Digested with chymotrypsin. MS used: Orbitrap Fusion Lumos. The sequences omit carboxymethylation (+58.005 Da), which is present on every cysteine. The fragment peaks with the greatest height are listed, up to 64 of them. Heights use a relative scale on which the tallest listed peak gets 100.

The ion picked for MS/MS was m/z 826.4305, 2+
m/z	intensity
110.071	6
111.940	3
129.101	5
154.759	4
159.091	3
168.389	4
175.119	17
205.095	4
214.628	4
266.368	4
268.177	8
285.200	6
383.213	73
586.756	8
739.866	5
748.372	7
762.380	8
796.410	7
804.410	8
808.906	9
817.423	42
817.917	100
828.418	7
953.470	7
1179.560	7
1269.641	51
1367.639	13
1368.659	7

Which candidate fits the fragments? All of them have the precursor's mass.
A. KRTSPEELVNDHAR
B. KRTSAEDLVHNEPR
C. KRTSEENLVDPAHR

KRTSPEELVNDHAR, candidate A.

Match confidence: secure
Identified fragments:
817.917 prec-NH3²⁺
383.213 y3
1269.641 b11
817.423 prec-H2O²⁺
175.119 y1
1367.639 y12
762.380 y13²⁺
268.177 b2-NH3
1179.560 y10
828.418 b7
953.470 y8
110.071 imm(H)
285.200 b2